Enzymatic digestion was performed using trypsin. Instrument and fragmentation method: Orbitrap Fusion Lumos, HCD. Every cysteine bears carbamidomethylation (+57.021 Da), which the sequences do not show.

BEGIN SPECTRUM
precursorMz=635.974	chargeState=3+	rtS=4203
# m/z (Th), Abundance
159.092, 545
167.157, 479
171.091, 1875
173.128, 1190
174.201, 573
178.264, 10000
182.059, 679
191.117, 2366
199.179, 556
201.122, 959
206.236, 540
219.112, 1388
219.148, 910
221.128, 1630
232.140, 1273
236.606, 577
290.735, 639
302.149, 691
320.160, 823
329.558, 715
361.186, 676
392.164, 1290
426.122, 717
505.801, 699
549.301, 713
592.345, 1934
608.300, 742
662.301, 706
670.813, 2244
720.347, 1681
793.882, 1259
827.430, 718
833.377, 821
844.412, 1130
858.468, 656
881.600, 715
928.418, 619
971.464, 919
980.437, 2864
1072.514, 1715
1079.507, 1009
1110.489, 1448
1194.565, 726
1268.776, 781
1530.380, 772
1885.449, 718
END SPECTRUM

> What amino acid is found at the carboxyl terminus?
Arginine, symbol R.

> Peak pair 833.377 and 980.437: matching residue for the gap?
Taking the difference yields 147.060, in agreement with phenylalanine (F), residue mass 147.068.

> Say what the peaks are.
980.44 = y8, 191.12 = a2, 670.81 = y11 2+, 720.35 = y12 2+, 219.11 = b2, 232.14 = y2, 793.88 = y13 2+, 844.41 = y14 2+, 1079.51 = y9, 320.16 = b3, 833.38 = y7, 662.30 = y11-NH3 2+, 302.15 = b3-H2O, 361.19 = internal-VFN

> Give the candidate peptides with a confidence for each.
FATFVFNVFDENKDGR, probability 0.99

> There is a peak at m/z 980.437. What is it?
The signal at m/z 980.437 is annotated y8: the last 8 residues (FDENKDGR), charge 1+.

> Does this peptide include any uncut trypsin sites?
Total missed: 1 (after K13).